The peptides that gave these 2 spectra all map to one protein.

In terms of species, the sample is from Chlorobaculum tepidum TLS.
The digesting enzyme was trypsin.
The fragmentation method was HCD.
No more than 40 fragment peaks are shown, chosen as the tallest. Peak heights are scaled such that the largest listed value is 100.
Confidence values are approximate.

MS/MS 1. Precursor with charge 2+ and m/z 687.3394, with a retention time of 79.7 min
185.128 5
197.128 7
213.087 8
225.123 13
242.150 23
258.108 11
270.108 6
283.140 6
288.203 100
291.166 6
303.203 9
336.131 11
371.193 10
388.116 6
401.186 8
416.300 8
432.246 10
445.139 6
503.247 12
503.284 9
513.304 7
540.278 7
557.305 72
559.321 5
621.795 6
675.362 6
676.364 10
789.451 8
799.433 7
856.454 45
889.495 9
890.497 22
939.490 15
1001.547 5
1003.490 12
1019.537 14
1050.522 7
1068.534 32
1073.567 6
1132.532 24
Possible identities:
1. LQEM(+15.99)GIEPGDIR	very high, 99%
Interpreted peaks:
  225.123 b2-NH3
  242.150 b2
  258.108 QE internal
  270.108 PGD internal
  288.203 y2
  371.193 b3
  540.278 y5-NH3
  557.305 y5
  621.795 y11-H2O²⁺
  799.433 y7
  856.454 y8
  939.490 y9-CH4SO
  1003.490 y9
  1068.534 y10-CH4SO
  1132.532 y10

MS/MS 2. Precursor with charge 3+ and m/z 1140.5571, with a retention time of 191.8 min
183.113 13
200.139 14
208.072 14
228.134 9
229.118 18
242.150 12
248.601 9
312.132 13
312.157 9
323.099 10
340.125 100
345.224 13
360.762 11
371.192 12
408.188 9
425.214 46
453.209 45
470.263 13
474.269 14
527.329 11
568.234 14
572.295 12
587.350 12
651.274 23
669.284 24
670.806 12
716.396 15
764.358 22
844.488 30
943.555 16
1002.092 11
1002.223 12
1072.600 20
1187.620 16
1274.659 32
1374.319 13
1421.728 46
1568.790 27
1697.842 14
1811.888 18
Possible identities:
1. (-17.03)-QNNLDTLEIQVEVEDQFFSDEVKELEGLR	very high, 99%
Interpreted peaks:
  200.139 NL-CO internal
  208.072 b2-H2O
  228.134 NL internal
  229.118 LD internal
  242.150 IQ internal
  312.132 a3
  323.099 b3-NH3
  340.125 b3
  345.224 y3
  371.192 EIQ internal
  425.214 a4
  453.209 b4
  470.263 EIQV internal
  474.269 y4
  568.234 b5
  587.350 y5
  651.274 b6-H2O
  669.284 b6
  716.396 y6
  764.358 b7-H2O
  844.488 y7
  943.555 y8
  1072.600 y9
  1187.620 y10
  1274.659 y11
  1421.728 y12
  1568.790 y13
  1811.888 y15

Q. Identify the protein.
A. Phenylacetate-coenzyme A ligase (paaK, Q8KG56).

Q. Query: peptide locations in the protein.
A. LQEMGIEPGDIR (41-52), QNNLDTLEIQVEVEDQFFSDEVKELEGLR (363-391).

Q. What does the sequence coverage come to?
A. The peptides include 41 of the 439 residues of the protein (9%).